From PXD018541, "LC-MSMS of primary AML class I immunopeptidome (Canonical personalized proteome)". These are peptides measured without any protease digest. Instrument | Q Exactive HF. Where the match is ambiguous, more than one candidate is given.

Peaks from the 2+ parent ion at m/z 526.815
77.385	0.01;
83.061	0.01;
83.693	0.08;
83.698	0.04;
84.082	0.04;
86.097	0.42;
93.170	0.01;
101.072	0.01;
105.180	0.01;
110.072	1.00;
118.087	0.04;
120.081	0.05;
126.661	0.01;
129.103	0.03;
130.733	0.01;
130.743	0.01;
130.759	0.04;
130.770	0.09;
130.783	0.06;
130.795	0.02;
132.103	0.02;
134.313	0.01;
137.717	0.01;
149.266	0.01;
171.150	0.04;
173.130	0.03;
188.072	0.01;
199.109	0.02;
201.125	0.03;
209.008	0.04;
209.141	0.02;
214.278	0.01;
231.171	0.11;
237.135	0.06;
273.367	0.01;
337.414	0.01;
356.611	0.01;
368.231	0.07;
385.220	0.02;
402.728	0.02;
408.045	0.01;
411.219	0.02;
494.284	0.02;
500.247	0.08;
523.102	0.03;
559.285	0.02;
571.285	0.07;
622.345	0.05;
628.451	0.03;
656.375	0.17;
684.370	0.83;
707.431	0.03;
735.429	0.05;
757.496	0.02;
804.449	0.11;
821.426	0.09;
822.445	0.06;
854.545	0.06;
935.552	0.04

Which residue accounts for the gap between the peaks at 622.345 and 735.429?
gap=113.084; residue=leucine or isoleucine (L/I); residue mass=113.084

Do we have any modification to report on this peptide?
No, there is none to report.

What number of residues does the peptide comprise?
The peptide has 9 residues.

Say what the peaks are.
86.097  immonium L/I
101.072  immonium Q
110.072  immonium H
118.087  y1
173.130  SL-CO internal
201.125  SL internal
231.171  y2
402.728  b7-H2O 2+
494.284  b4
622.345  b5
707.431  a6
735.429  b6
804.449  b7-H2O
935.552  b8

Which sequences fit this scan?
HRSLQLSLV
Assignment confidence: secure, 98%
Runners-up: none

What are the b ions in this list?
b4, b5, b6 and b8.